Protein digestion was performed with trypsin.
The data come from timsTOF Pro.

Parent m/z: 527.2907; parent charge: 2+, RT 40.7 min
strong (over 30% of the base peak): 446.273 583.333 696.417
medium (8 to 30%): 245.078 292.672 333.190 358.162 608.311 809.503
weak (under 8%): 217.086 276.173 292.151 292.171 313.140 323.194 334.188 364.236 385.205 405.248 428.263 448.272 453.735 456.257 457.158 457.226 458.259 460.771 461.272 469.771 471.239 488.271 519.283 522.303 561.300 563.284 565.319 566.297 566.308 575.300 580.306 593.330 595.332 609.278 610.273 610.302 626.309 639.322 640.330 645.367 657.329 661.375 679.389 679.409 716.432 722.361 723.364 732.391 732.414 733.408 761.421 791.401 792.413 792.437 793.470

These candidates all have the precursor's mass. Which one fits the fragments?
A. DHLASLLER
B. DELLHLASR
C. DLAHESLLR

DELLHLASR, option B. Matching the b and y ions to the spectrum gives 1 for A, 12 for B and 1 for C.

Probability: 0.99
Identified fragments: 333.190 [y3], 446.273 [y4], 583.333 [y5], 292.171 [y5(2+)], 696.417 [y6], 809.503 [y7], 405.248 [y7(2+)], 469.771 [y8(2+)], 245.078 [b2], 358.162 [b3], 471.239 [b4], 608.311 [b5], 428.263 [y4-18], 565.319 [y5-18], 566.308 [y5-17], 679.389 [y6-17], 460.771 [y8-18(2+)], 217.086 [a2], 364.236 [LLH internal]